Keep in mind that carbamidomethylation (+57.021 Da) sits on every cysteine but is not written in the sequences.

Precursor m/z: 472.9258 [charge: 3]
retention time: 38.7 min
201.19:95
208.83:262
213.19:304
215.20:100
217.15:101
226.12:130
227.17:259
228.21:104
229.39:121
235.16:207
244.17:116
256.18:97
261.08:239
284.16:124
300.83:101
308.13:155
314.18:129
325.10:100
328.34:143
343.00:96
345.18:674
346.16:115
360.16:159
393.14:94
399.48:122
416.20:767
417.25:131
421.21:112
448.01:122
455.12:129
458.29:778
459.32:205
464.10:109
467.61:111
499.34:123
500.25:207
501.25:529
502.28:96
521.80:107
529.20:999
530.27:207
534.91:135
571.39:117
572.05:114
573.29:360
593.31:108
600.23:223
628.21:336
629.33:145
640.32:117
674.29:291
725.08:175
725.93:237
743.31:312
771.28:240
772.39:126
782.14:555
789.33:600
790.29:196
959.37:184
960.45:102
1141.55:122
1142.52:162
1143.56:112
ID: RVCLVDTDIGLR, 99%
Mods: only the fixed ones
Explained intensity: 51%
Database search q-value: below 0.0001
Protein match: Septum site-determining protein MinD (minD, Q01464)
Protein positions: 33-44
Protein's organism: Bacillus subtilis
Neutral mass: 1415.756 Da
Annotation: {"b4": 529.20, "y4": 458.29, "b3": 416.20, "y3": 345.18, "y7": 789.33, "y9^2+": 501.25, "y5": 573.29, "b5": 628.21, "b6": 743.31, "y6": 674.29, "b3^2+": 208.83, "b4 M+1": 530.27, "y4 M+1": 459.32, "y7 M+1": 790.29, "b8": 959.37, "b5 M+1": 629.33, "b3 M+1": 417.25, "b8 M+1": 960.45, "b2": 256.18}

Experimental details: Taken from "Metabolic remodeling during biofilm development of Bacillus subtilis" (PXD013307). The biological source of the sample is Bacillus subtilis subsp. subtilis NCIB 3610 = ATCC 6051 = DSM 10. Recorded for this sample: strain: NCIB 3610; material: pellicle biofilm cells; time: 32 h. The digesting enzyme was trypsin. The spectra were recorded with HCD fragmentation. Expect fragment mass errors of up to 0.5 m/z.